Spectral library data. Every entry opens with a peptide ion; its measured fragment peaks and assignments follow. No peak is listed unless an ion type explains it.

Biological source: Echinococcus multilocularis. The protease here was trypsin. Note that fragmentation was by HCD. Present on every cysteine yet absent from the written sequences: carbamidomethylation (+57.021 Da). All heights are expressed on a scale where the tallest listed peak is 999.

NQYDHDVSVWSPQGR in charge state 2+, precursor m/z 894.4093
136.0759   339 immonium Y
158.0924   194 y1-NH3+
175.1190   198 y1+
186.0877   76 internal-QG
226.0821   265 b2-NH3+
226.1190   85 internal-PQ
232.1406   83 y2+
243.1088   636 b2+
253.0934   230 internal-DH
283.1400   146 internal-PQG
368.1192   110 internal-DHD
406.1719   130 b3+
440.2268   179 y4-NH3+
457.2522   582 y4+
531.1849   139 internal-YDHD
544.2848   667 y5+
630.2593   175 a5+
634.3177   151 y11++
658.2589   146 b5+
730.3619   736 y6+
756.2540   140 b6-NH3+
829.4354   338 y7+
844.3579   74 a7+
855.3354   79 b7-NH3+
872.3531   237 b7+
885.4067   90 p-H2O++
885.8983   217 p-NH3++
916.4632   999 y8+
941.3815   86 b8-H2O+
959.3893   95 b8+
1015.5322   734 y9+
1058.4556   74 b9+
1130.5596   773 y10+
1244.5293   72 b10+
1267.6155   402 y11+
1382.6453   307 y12+
1545.7112   181 y13+
How sure: 99%

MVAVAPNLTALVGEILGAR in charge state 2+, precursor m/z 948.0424
143.1180   83 internal-VA-CO
171.1127   126 internal-VA
175.1192   65 y1+
184.1083   21 internal-PN-CO
185.1277   21 internal-AL
203.1209   266 a2+
212.1026   178 internal-PN
229.1312   25 y2-NH3+
231.1159   371 b2+
242.1497   139 internal-AVA
270.1806   107 internal-VAV
283.1386   26 internal-APN
302.1529   821 b3+
325.1862   109 internal-PNL
341.2181   105 internal-VAVA
373.2286   125 a4+
401.2212   170 b4+
416.2602   37 y4+
426.2347   41 internal-PNLT
444.2603   42 a5+
472.2567   37 b5+
497.2698   47 internal-PNLTA
529.3466   84 y5+
610.3547   67 internal-PNLTAL
658.3862   28 y6+
712.4099   24 y14++
715.4083   283 y7+
814.4782   198 y8+
927.5638   187 y9+
998.5979   211 y10+
1099.6449   300 y11+
1212.7283   77 y12+
1326.7699   56 y13+
1423.8230   999 y14+
1494.8572   266 y15+
1664.9639   24 y17+
How sure: 99%